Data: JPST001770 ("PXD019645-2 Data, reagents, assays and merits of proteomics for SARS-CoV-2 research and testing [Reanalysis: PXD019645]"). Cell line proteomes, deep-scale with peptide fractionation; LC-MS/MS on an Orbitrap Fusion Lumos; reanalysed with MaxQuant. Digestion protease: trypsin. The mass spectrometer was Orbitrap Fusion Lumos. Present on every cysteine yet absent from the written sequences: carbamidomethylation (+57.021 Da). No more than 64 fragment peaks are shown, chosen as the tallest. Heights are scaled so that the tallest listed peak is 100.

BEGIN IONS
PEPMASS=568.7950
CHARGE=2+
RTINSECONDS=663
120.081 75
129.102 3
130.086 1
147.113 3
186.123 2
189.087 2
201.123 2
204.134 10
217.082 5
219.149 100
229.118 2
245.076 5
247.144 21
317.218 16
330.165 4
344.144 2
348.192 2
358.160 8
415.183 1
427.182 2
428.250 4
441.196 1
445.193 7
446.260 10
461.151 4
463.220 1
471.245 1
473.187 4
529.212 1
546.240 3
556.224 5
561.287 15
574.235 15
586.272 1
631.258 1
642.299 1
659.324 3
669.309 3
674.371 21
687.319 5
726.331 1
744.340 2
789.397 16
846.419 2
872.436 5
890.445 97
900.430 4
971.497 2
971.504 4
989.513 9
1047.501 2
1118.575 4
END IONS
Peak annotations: 147.113 [y(1)], 204.134 [y(2)], 317.218 [y(3)], 446.260 [y(4)], 561.287 [y(5)], 674.371 [y(6)], 789.397 [y(7)], 890.445 [y(8)], 989.513 [y(9)], 247.144 [b(2)], 348.192 [b(3)], 463.220 [b(4)], 129.102 [y(1)-H2O], 130.086 [y(1)-NH3], 186.123 [y(2)-H2O], 428.250 [y(4)-H2O], 872.436 [y(8)-H2O], 971.504 [y(9)-H2O], 219.149 [a(2)], 189.087 [internal TD-CO], 201.123 [internal VT], 217.082 [internal TD], 229.118 [internal DI], 245.076 [internal DE], 330.165 [internal TDI], 344.144 [internal DID], 358.160 [internal IDE], 415.183 [internal DELG], 445.193 [internal TDID], 471.245 [internal IDEL], 473.187 [internal DIDE], 120.081 [imm. F]
Sequences that fit:
* FVTDIDELGK: 99%
Modifications: none
Chemical formula: C51H81N11O18
Error: -0.6 ppm
Explained intensity: 88%
Backbone bonds with an ion: 9 of 9
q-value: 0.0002
Measured neutral mass: 1135.575 Da